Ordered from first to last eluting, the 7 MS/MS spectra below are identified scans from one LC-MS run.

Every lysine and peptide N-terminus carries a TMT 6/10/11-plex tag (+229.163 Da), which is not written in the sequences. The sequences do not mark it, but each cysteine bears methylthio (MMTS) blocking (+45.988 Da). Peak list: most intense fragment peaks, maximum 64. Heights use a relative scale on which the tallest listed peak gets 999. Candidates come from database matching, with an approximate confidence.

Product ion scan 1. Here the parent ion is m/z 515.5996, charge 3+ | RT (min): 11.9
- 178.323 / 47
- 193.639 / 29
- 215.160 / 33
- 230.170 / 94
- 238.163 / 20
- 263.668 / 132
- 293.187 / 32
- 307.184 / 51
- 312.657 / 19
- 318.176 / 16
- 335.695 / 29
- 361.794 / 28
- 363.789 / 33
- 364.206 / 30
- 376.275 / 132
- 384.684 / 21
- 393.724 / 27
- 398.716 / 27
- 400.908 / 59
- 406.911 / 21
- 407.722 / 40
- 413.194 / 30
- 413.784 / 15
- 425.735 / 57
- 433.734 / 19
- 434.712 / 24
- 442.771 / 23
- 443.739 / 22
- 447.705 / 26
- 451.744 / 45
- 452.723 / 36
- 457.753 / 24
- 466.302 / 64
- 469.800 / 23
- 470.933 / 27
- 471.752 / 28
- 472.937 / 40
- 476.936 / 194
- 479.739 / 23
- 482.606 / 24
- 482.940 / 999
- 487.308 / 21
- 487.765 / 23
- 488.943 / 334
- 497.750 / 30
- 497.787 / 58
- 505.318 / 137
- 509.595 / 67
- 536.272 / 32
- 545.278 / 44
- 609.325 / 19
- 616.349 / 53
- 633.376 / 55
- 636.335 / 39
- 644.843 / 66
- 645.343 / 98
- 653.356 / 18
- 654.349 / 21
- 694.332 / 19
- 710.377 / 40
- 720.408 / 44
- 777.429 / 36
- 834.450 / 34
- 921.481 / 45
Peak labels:
376.275  y1 +K
505.318  y2 +E
633.376  y3 +Q
720.408  y4 +S
777.429  y5 +G
834.450  y6 +G
921.481  y7 +S
193.639  b1²⁺ +R
312.657  b3²⁺ +AS[+79.9663]
384.684  b5²⁺ +SG
413.194  b6²⁺ +G
487.308  y2-H2O
616.349  y3-NH3
263.668  b3-H3PO4²⁺
307.184  b4-H3PO4²⁺
335.695  b5-H3PO4²⁺
364.206  b6-H3PO4²⁺
407.722  b7-H3PO4²⁺
447.705  b7-H2O²⁺
471.752  b8-H3PO4²⁺
536.272  b9-H3PO4²⁺
482.940  precursor-H3PO4³⁺
509.595  precursor-H2O³⁺
230.170  whole tag
Shortlist:
1. RAS[+79.9663]SGGSQEK | 99%
Protein: Lysine-specific demethylase 9 (Rsbn1, Q80T69)

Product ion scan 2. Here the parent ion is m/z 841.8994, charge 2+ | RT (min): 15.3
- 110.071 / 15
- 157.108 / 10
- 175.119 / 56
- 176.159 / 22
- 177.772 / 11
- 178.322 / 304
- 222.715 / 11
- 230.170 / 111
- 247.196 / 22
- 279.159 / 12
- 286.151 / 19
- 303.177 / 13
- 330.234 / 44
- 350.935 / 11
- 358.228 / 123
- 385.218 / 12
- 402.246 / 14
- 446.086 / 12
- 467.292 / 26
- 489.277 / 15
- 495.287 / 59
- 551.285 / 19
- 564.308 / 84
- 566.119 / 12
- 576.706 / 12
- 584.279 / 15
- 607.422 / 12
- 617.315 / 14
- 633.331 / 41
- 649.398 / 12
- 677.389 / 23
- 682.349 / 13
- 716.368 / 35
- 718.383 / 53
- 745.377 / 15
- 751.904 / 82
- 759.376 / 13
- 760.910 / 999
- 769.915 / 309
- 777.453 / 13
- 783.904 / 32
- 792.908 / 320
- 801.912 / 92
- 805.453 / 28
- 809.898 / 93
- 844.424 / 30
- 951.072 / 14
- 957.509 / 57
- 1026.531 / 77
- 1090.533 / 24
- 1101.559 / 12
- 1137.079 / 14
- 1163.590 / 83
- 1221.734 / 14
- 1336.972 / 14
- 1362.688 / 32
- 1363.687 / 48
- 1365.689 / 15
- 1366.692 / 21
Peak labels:
175.119  y1 +R
303.177  y2 +Q
402.246  y3 +V
489.277  y4 +S
633.331  y6 +GS
358.228  b1 +Q
495.287  b2 +H
157.108  y1-H2O
286.151  y2-NH3
385.218  y3-NH3
716.368  y7-CH4SO
844.424  y8-CH4SO
957.509  y9-CH4SO
1090.533  y10-H3PO4
564.308  b3-H3PO4
677.389  b4-H3PO4
805.453  b5-H3PO4
330.234  a1
467.292  a2
792.908  precursor-H3PO4²⁺
809.898  precursor-CH4SO²⁺
110.071  Imm-H
230.170  whole tag
Shortlist:
1. QHS[+79.9663]LQM[+15.9949]GSSVQR | 99%
Protein: Myomesin-3 (Myom3, A2ABU4)

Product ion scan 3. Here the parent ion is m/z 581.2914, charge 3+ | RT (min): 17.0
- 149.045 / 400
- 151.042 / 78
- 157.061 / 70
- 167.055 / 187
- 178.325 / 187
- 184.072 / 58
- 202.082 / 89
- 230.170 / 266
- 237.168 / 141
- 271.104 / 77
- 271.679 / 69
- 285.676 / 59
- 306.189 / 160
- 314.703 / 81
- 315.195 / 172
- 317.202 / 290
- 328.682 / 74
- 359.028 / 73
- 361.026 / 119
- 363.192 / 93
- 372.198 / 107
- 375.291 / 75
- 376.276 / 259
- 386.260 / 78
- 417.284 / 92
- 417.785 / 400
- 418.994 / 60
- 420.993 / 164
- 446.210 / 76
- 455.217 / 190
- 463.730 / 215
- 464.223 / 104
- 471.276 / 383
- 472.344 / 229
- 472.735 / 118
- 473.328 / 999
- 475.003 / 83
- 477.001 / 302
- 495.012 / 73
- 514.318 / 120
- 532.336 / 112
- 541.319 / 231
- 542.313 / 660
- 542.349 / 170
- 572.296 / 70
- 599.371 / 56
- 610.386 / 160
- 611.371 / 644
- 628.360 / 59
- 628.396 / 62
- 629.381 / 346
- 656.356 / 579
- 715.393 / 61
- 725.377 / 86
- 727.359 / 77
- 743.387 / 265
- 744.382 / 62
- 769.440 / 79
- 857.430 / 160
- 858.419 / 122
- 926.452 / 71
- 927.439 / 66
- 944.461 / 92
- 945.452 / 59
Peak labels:
376.276  y1 +K
473.328  y2 +P
237.168  y2²⁺
727.359  y4 +SS[+79.9663]
317.202  b1 +S
471.276  b3 +PG
542.313  b4 +A
656.356  b5 +N
743.387  b6 +S
857.430  b7 +N
944.461  b8 +S
542.349  y3-H3PO4
271.679  y3-H3PO4²⁺
629.381  y4-H3PO4
315.195  y4-H3PO4²⁺
725.377  b6-H2O
926.452  b8-H2O
927.439  b8-NH3
386.260  a2
514.318  a4
628.360  a5
715.393  a6
184.072  internal-NS-H2O
202.082  internal-NS
230.170  whole tag
Shortlist:
1. SPGANSNSASS[+79.9663]PK | 98%
Protein: Nascent polypeptide-associated complex subunit alpha, muscle-specific form (Naca, P70670)

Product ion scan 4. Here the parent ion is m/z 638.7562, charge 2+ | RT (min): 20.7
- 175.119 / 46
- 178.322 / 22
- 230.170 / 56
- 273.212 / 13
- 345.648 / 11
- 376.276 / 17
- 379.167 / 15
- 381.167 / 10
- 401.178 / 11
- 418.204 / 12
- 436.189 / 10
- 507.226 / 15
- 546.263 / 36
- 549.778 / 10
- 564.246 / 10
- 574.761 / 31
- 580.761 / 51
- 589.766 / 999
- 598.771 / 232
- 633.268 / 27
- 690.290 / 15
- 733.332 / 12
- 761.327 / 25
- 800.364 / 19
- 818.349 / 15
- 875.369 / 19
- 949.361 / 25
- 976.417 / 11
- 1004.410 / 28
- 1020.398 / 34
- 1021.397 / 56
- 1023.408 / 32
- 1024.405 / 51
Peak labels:
175.119  y1 +R
418.204  y4 +GGE
546.263  y6 +GA
379.167  b1 +C
436.189  b2 +G
507.226  b3 +A
564.246  b4 +G
401.178  y4-NH3
800.364  y10-H3PO4
633.268  b5-H3PO4
690.290  b6-H3PO4
761.327  b7-H3PO4
818.349  b8-H3PO4
875.369  b9-H3PO4
1004.410  b10-H3PO4
589.766  precursor-H3PO4²⁺
230.170  whole tag
Shortlist:
1. CGAGS[+79.9663]GAGGER | 99%
Protein: Alpha-1-syntrophin (Snta1, Q61234)

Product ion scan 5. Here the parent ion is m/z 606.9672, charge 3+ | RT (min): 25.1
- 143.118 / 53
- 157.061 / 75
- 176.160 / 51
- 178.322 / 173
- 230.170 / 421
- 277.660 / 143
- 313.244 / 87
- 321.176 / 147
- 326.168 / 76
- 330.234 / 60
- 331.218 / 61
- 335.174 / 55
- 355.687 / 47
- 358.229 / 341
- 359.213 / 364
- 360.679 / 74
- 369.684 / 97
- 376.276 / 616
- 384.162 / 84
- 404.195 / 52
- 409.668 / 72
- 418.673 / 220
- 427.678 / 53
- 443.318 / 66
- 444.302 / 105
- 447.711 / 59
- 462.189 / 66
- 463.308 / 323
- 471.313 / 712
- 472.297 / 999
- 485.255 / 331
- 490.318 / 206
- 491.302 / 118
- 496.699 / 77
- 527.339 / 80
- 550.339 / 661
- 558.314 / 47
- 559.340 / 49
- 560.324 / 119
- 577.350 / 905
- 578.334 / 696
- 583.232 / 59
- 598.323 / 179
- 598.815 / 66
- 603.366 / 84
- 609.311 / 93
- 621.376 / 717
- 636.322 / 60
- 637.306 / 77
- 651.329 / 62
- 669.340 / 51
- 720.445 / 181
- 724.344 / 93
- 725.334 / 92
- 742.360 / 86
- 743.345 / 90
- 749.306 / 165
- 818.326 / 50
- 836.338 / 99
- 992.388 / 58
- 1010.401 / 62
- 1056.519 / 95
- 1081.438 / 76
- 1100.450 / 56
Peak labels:
376.276  y1 +K
463.308  y2 +S
550.339  y3 +S
621.376  y4 +A
720.445  y5 +V
583.232  b3 +DAS[+79.9663]
603.366  y4-H2O
485.255  b3-H3PO4
669.340  b5-H3PO4
749.306  b5-H2O
836.338  b6-H2O
1010.401  b8-H2O
1081.438  b9-H2O
230.170  whole tag
Shortlist:
1. DAS[+79.9663]PSSSSAVASSK | 99%
Protein: Periphilin-1 (Pphln1, Q8K2H1)

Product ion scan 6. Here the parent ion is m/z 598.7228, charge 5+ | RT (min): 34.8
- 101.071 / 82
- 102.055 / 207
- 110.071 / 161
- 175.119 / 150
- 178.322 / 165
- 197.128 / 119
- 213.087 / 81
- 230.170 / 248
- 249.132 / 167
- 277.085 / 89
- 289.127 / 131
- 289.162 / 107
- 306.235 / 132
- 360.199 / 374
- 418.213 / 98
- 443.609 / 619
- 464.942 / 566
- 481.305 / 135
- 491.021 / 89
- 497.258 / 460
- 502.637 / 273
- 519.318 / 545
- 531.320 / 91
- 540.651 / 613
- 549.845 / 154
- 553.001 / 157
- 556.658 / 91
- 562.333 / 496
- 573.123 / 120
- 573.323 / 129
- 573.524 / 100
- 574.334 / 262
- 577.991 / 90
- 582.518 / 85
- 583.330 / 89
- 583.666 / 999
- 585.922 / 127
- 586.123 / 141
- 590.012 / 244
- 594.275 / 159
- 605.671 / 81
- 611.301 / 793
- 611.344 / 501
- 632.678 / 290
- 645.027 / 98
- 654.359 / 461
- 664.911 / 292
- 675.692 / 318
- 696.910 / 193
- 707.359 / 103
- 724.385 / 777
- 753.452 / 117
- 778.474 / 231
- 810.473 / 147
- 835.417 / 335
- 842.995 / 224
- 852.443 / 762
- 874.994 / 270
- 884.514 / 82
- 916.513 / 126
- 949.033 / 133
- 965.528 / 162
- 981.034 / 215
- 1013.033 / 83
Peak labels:
175.119  y1 +R
289.162  y2 +N
360.199  y3 +A
497.258  y4 +H
249.132  y4²⁺
611.301  y5 +N
724.385  y6 +L
852.443  y7 +Q
965.528  y8 +I
696.910  b6²⁺
464.942  b6³⁺
753.452  b7²⁺ +L
502.637  b7³⁺
810.473  b8²⁺ +N
540.651  b8³⁺
874.994  b9²⁺ +E
583.666  b9³⁺
632.678  b10³⁺ +M[+15.9949]
1013.033  b11²⁺ +E
675.692  b11³⁺
594.275  y5-NH3
707.359  y6-NH3
835.417  y7-NH3
418.213  y7-NH3²⁺
585.922  precursor-CH4SO⁵⁺
277.085  internal-M[+15.9949]E
101.071  Imm-Q
102.055  Imm-E
110.071  Imm-H
230.170  whole tag
586.123  precursor-CH4SO⁵⁺ iso1
Shortlist:
1. KKM[+15.9949]EGDLNEM[+15.9949]EIQLNHANR | 99%

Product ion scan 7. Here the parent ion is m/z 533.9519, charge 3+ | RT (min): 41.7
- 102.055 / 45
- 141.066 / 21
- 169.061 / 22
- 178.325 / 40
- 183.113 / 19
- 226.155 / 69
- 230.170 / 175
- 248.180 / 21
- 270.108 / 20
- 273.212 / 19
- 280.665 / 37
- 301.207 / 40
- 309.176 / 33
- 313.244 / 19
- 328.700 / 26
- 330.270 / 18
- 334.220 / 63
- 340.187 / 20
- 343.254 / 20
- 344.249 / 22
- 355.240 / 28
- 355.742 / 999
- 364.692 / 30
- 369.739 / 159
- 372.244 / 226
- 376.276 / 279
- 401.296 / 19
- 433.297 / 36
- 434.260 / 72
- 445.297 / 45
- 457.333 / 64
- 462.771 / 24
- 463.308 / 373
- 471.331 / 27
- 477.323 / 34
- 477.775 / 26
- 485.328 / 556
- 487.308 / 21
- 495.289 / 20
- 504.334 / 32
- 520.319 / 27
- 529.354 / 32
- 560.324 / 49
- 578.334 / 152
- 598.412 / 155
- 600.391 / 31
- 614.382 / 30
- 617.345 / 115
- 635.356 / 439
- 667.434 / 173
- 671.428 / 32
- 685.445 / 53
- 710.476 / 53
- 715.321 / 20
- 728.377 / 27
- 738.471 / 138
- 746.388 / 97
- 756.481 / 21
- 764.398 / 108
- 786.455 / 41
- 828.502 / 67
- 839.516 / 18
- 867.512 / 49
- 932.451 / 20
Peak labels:
376.276  y1 +K
463.308  y2 +S
578.334  y3 +D
635.356  y4 +G
764.398  y5 +E
301.207  b1 +A
372.244  b2 +A
485.328  b3 +I
598.412  b4 +I
445.297  y2-H2O
560.324  y3-H2O
280.665  y3-H2O²⁺
617.345  y4-H2O
309.176  y4-H2O²⁺
746.388  y5-H2O
667.434  b5-H3PO4
738.471  b6-H3PO4
867.512  b7-H3PO4
273.212  a1
344.249  a2
457.333  a3
102.055  Imm-E
230.170  whole tag
Shortlist:
1. AAIIS[+79.9663]AEGDSK | 99%
Protein: Prohibitin 1 (Phb1, P67778)

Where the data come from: In terms of species, the sample is from Mus musculus. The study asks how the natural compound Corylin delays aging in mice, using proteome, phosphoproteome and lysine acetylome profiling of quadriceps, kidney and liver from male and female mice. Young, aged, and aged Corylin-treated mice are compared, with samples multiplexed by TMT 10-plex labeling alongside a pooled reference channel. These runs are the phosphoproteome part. Conditions of this sample: strain: C57BL/6J; material: quadriceps muscle; extract: TiO2 phosphopeptide enrichment (acetyl-lysine flow-through); sex: male; mixed groups: young, aged, aged + Corylin, pooled reference. Proteolytic enzyme: trypsin. Spectrometer: Orbitrap Fusion Lumos.